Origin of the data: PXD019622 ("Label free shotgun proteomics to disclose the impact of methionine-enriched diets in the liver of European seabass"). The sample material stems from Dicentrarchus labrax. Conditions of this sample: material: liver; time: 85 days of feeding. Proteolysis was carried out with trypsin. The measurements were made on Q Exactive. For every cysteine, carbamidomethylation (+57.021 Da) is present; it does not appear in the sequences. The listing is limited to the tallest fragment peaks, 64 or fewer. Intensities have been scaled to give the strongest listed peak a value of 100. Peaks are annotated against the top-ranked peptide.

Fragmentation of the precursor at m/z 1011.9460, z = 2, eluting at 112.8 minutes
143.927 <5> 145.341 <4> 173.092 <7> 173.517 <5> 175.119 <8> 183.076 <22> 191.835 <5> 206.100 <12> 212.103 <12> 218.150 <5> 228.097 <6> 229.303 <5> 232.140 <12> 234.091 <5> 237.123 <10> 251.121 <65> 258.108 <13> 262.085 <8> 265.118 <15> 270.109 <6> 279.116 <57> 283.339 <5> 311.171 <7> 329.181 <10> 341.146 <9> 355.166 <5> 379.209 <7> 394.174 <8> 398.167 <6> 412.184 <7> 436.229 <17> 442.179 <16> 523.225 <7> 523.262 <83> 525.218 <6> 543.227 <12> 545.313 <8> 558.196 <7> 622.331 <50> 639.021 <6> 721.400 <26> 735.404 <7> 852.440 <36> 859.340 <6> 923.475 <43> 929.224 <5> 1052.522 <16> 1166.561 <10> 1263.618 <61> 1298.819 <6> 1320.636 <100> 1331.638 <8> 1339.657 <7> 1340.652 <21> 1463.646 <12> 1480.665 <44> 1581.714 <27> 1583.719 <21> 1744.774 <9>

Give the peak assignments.
175.12,y1 +R
232.14,y2 +G
379.21,y3 +F
436.23,y4 +G
523.26,y5 +S
622.33,y6 +V
721.40,y7 +V
852.44,y8 +M
923.48,y9 +A
1052.52,y10 +E
1166.56,y11 +N
1263.62,y12 +P
1320.64,y13 +G
1480.67,y14 +C
1581.71,y15 +T
1744.77,y16 +Y
279.12,b2 +MF
442.18,b3 +Y
543.23,b4 +T
1463.65,y14-NH3
525.22,b4-H2O
251.12,a2
212.10,internal PN
234.09,internal TC-CO
237.12,internal YT-CO
262.09,internal TC
265.12,internal YT
341.15,internal PNE
394.17,internal FYT-H2O
398.17,internal GPNE
412.18,internal FYT

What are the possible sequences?
MFYTCGPNEAMVVSGFGR
Confidence: very high
Close rivals: n/a